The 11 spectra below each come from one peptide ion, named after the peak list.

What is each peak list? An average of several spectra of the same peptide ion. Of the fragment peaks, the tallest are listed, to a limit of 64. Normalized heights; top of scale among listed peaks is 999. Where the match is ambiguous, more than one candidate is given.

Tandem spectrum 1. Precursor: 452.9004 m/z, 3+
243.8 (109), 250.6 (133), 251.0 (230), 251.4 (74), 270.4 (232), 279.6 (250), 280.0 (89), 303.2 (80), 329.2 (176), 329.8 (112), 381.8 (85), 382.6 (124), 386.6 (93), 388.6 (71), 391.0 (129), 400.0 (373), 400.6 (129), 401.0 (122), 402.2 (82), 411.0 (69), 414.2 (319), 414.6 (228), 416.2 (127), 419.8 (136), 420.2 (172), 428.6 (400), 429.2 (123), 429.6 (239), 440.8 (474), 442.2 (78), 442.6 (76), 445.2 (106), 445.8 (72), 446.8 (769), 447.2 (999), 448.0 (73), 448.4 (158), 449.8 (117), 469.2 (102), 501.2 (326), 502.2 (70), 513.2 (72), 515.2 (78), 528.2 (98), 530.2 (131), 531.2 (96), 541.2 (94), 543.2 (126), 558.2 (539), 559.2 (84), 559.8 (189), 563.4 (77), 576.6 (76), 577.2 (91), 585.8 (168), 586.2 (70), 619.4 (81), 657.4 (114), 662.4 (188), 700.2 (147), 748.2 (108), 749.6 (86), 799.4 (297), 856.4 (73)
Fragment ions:
- y6^2, 279.6
- y3, 303.2
- y7^2, 329.2
- b9^2, 400.0
- y9^2, 414.2
- b10-H2O^2, 419.8
- b10^2, 428.6
- precursor-H2O^3, 447.2
- y5, 501.2
- b6-NH3, 513.2
- b12^2, 528.2
- b6, 530.2
- y6-NH3, 541.2
- y6, 558.2
- y6 13C, 559.2
- y13^2, 585.8
- y7, 657.4
- b8, 700.2
- b9, 799.4
- b10, 856.4
What it could be:
1. GESGAQGLVGPTGAR 0.99
Molecular formula: C55H93N19O21 | Explained intensity: 44%

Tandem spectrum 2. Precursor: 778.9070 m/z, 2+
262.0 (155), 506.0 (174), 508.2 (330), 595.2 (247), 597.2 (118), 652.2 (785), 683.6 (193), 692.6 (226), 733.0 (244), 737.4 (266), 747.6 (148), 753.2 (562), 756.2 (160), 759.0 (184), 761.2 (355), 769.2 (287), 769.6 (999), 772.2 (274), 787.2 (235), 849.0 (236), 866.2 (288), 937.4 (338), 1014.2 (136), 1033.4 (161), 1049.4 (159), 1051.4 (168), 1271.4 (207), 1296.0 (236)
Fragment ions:
- y2, 262.0
- b5, 506.0
- y4, 508.2
- y5, 595.2
- y6, 652.2
- y13^2, 692.6
- y7, 753.2
- precursor-H2O^2, 769.6
- b8-NH3, 787.2
- y8, 866.2
- y9, 937.4
- y10-H2O, 1033.4
- b11, 1049.4
- y10, 1051.4
- y12, 1271.4
What it could be:
1. ATLGYNALTGSFVSR 0.99
Molecular formula: C69H109N19O22 | Explained intensity: 64%

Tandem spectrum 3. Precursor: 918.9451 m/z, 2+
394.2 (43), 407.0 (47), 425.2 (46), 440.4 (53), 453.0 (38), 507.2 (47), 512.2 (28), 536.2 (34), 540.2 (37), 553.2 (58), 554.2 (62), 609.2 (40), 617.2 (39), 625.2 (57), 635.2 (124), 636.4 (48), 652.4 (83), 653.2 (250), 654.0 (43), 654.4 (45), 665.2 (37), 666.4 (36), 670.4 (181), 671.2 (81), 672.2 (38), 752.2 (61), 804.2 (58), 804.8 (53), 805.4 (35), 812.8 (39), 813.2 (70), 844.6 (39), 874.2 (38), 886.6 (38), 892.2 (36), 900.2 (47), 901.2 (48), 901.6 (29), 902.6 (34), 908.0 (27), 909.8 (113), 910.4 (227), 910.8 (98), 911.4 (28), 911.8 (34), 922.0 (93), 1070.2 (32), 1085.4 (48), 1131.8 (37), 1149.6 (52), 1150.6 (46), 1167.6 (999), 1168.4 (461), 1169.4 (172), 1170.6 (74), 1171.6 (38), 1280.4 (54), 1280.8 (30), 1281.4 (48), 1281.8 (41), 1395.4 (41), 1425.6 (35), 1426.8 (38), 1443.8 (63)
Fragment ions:
- y3, 394.2
- b4-H2O, 425.2
- y4, 507.2
- b5-NH3, 540.2
- b6-H2O, 652.4
- b6-NH3, 653.2
- y6, 665.2
- b6, 670.4
- precursor-H2O^2, 909.8
- b10, 1085.4
- y11-H2O, 1149.6
- y11, 1167.6
- y11 13C, 1168.4
- b14-H2O, 1425.6
- b14-NH3, 1426.8
- b14, 1443.8
What it could be:
1. LVTENIPC(cam)GTSGTIC(cam)SK 0.99
Molecular formula: C75H129N21O28S2 | Explained intensity: 49%

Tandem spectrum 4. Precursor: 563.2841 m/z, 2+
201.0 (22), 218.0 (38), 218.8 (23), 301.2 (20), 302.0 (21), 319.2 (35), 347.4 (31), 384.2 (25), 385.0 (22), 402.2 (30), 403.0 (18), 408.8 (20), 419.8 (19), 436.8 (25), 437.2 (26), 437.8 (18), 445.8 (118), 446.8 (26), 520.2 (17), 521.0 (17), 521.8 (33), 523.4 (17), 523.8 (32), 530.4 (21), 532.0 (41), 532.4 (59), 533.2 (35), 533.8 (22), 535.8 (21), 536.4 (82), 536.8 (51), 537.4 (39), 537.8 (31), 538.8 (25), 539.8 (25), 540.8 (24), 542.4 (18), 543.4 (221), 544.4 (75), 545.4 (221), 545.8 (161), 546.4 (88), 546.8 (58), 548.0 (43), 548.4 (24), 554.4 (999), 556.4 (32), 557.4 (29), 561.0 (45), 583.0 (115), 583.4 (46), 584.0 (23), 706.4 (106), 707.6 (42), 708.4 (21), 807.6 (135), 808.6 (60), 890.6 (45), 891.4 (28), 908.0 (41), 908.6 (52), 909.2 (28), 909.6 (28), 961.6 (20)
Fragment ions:
- b2, 218.0
- b3, 319.2
- y3, 347.4
- b4-H2O, 402.2
- y8-H2O^2, 445.8
- y5, 543.4
- y5 13C, 544.4
- precursor-H2O^2, 554.4
- b5, 583.0
- y6, 706.4
- y6 13C, 707.6
- y7, 807.6
- y7 13C, 808.6
- y8-H2O, 890.6
- y8, 908.6
- b9-H2O, 961.6
What it could be:
1. C(cam)GTTYPVTVK 0.99
Molecular formula: C49H80N12O16S | Explained intensity: 54%

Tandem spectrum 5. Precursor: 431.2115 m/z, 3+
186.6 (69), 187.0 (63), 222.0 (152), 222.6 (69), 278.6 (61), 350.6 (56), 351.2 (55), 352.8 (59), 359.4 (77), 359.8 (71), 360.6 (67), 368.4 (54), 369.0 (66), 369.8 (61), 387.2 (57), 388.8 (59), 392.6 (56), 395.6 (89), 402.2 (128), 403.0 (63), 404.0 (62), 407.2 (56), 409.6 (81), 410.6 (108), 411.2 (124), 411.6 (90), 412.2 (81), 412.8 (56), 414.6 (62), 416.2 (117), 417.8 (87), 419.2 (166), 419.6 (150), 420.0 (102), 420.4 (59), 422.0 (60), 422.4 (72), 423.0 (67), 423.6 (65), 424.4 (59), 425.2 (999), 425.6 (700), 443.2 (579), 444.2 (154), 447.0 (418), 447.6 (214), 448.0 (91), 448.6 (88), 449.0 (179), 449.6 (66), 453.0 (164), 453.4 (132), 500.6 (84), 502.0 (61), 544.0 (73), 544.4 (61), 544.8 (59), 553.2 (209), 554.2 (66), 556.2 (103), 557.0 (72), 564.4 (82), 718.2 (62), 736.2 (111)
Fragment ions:
- b2, 187.0
- b4, 387.2
- y7^2, 395.6
- b8-H2O^2, 416.2
- y4, 443.2
- y4 13C, 444.2
- y8^2, 453.4
- y10^2, 553.2
- y5, 556.2
- b11-H2O^2, 564.4
- b7, 736.2
What it could be:
1. GESIDSM(ox)IPAQK 0.90
Molecular formula: C53H90N14O21S | Explained intensity: 21%

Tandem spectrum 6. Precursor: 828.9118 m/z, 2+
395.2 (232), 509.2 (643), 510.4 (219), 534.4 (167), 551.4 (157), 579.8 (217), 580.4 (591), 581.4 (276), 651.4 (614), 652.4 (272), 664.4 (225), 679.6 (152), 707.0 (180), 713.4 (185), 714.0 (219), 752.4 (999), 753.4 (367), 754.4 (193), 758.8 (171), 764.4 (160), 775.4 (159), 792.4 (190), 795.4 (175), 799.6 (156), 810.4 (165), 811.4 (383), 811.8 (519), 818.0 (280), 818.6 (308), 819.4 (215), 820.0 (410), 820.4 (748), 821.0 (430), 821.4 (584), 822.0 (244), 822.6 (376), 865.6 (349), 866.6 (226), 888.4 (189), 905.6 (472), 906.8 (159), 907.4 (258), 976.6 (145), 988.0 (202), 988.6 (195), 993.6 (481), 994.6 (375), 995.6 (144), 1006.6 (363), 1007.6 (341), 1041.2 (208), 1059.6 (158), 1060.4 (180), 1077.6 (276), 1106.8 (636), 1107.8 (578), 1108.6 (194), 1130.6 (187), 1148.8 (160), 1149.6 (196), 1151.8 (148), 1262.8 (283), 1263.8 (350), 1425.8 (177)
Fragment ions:
- b3, 395.2
- b5, 551.4
- y5, 580.4
- y5 13C, 581.4
- y6, 651.4
- y6 13C, 652.4
- b6, 664.4
- y7, 752.4
- y7 13C, 753.4
- b7-NH3, 775.4
- b7, 792.4
- precursor-H2O^2, 820.4
- y8, 865.6
- y8 13C, 866.6
- b8, 905.6
- y9-NH3, 976.6
- b9-H2O, 988.6
- y9, 993.6
- y9 13C, 994.6
- b9, 1006.6
- b10-H2O, 1059.6
- b10, 1077.6
- y10, 1106.8
- b11-H2O, 1130.6
- b11, 1148.8
- y12, 1262.8
- b13 or y13, 1425.8
What it could be:
1. C(cam)AYGVLQITAANYGR 0.99
Molecular formula: C72H113N21O22S | Explained intensity: 48%

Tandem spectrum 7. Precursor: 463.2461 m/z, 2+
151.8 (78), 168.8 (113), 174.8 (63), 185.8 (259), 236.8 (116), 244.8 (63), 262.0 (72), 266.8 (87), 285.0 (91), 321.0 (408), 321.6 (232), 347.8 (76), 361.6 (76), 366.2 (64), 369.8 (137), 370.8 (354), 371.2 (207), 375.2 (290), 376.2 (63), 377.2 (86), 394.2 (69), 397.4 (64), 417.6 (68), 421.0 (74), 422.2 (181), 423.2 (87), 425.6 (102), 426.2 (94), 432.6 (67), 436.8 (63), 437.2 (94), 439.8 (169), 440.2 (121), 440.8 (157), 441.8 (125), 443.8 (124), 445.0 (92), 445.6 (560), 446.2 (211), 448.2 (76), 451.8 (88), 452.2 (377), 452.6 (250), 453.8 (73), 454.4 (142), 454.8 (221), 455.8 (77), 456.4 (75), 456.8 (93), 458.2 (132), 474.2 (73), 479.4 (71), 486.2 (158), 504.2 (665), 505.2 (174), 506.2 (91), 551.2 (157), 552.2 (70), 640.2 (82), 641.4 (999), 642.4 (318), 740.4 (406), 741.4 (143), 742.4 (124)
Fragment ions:
- y2, 262.0
- b3, 285.0
- y5^2, 321.0
- y6^2, 370.8
- y3, 375.2
- y3 13C, 376.2
- a4, 394.2
- b4, 422.2
- precursor-H2O^2, 454.4
- y4-H2O, 486.2
- y4, 504.2
- y4 13C, 505.2
- b5, 551.2
- b5 13C, 552.2
- y5, 641.4
- y5 13C, 642.4
- y6, 740.4
- y6 13C, 741.4
What it could be:
1. GQVHELSR 0.99
Molecular formula: C38H64N14O13 | Explained intensity: 45%

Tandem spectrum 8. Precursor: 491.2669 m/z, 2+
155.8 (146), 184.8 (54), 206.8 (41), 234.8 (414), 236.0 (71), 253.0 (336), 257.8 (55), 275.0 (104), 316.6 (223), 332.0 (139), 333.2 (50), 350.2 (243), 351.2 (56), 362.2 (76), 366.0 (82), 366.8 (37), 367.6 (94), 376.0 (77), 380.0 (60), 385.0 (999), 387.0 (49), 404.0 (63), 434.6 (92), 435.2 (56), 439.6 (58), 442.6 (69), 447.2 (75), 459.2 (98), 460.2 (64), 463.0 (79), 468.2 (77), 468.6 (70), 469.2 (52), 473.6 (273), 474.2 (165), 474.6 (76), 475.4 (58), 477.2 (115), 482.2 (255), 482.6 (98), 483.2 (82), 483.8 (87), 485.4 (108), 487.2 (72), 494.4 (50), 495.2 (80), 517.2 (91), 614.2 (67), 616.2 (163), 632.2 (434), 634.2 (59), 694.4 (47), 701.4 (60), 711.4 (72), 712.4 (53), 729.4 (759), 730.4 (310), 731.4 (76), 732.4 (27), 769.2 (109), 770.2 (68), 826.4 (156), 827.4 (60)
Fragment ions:
- y1, 155.8
- y2, 253.0
- y5^2, 316.6
- b3-H2O, 332.0
- b3, 350.2
- b3 13C, 351.2
- y3, 366.0
- y6^2, 385.0
- y7^2, 434.6
- a4, 459.2
- y4-H2O, 477.2
- precursor-H2O^2, 482.2
- b4, 487.2
- y4, 495.2
- y5-H2O, 614.2
- b5, 616.2
- y5, 632.2
- b6-H2O, 711.4
- b6, 729.4
- b6 13C, 730.4
- y6, 769.2
- y6 13C, 770.2
- b7, 826.4
- b7 13C, 827.4
What it could be:
1. LVHHELPH 0.99
Molecular formula: C45H68N14O11 | Explained intensity: 61%

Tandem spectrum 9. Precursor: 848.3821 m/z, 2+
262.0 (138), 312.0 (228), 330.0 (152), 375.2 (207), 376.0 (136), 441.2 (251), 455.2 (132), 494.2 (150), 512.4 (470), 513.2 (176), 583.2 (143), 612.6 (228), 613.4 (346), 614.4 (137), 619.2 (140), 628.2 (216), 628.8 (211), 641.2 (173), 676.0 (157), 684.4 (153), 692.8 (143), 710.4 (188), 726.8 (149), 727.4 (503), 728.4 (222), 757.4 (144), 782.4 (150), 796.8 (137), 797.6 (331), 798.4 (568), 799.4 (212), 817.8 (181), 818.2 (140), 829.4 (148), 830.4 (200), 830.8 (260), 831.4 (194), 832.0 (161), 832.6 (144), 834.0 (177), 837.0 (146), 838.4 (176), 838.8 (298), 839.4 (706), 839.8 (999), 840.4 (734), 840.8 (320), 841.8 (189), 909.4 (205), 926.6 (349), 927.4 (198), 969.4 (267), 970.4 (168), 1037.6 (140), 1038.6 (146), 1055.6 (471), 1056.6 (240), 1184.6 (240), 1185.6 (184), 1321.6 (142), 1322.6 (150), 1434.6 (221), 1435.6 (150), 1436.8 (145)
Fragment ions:
- y2, 262.0
- b3, 312.0
- y3, 375.2
- b4, 441.2
- b5-H2O, 494.2
- y4, 512.4
- y5, 613.4
- y5 13C, 614.4
- b6, 641.2
- y12^2, 692.8
- y6-NH3, 710.4
- y6, 727.4
- y6 13C, 728.4
- y13^2, 757.4
- y7, 798.4
- y7 13C, 799.4
- precursor-H2O^2, 839.8
- y8-NH3, 909.4
- y8, 926.6
- y8 13C, 927.4
- b9, 969.4
- b9 13C, 970.4
- y9-H2O, 1037.6
- y9-NH3, 1038.6
- y9, 1055.6
- y9 13C, 1056.6
- y10 or b11, 1184.6
- b12, 1321.6
- b13, 1434.6
- b13 13C, 1435.6
What it could be:
1. Q(pyro)AEEAEEQANTHLSR 0.99
Molecular formula: C68H106N22O29 | Explained intensity: 52%

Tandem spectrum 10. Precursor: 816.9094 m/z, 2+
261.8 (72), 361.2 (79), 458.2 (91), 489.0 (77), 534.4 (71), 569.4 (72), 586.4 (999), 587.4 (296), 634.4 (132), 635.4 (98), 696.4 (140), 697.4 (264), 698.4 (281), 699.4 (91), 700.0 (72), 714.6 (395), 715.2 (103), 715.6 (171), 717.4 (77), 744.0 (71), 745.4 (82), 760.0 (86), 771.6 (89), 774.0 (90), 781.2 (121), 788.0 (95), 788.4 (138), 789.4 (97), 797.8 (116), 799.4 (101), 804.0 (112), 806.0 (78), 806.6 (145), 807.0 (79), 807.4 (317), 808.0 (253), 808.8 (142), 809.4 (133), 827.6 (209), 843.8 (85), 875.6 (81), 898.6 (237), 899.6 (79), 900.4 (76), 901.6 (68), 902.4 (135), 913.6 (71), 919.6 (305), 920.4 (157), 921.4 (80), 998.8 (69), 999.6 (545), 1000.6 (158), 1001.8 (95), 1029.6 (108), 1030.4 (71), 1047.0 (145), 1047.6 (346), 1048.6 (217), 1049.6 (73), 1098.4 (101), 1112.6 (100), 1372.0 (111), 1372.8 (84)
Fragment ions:
- y3, 361.2
- y5-NH3, 569.4
- y5, 586.4
- y5 13C, 587.4
- b5, 634.4
- y6-H2O, 696.4
- y6-NH3, 697.4
- y6, 714.6
- b6-H2O, 717.4
- b7-H2O, 788.4
- b7, 806.6
- precursor-H2O^2, 808.0
- y7, 827.6
- y8, 898.6
- y8 13C, 899.6
- b8, 919.6
- b8 13C, 920.4
- y9, 999.6
- y9 13C, 1000.6
- b9-H2O, 1029.6
- b9-H2O 13C, 1030.4
- b9, 1047.6
- b9 13C, 1048.6
- y10, 1112.6
What it could be:
1. FEDEITALQPQVDK 0.99
Molecular formula: C72H113N17O26 | Explained intensity: 57%

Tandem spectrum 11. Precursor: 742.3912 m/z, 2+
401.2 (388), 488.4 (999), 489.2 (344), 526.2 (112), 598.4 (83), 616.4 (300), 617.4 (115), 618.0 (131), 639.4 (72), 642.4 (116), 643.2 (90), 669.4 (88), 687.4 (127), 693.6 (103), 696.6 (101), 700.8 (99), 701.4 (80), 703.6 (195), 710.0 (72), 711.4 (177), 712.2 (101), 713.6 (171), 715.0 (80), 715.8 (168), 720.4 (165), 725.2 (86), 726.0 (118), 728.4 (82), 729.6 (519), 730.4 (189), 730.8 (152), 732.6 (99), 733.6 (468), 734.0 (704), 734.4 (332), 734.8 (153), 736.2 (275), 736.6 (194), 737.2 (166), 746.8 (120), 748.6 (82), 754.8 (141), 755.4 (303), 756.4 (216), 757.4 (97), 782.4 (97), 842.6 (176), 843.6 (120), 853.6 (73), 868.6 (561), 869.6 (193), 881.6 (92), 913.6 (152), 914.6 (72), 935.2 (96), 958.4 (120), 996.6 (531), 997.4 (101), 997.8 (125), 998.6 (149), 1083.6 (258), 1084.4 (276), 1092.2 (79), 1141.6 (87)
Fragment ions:
- y3, 401.2
- y4, 488.4
- y4 13C, 489.2
- y5-H2O, 598.4
- y5, 616.4
- y5 13C, 617.4
- b6, 642.4
- y6, 729.6
- y6 13C, 730.4
- precursor-H2O^2, 733.6
- b7, 755.4
- y7, 842.6
- y7 13C, 843.6
- b8, 868.6
- b8 13C, 869.6
- y8, 913.6
- y8 13C, 914.6
- b9, 996.6
- b9 13C, 997.4
- b10, 1083.6
- y10, 1141.6
What it could be:
1. DNIVEAIIQSPER 0.99
Molecular formula: C63H106N18O23 | Explained intensity: 49%

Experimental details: The biological material was derived from Danio rerio. Fragmentation was carried out by CID. Fragment masses are of low resolution, good to about 0.5 m/z.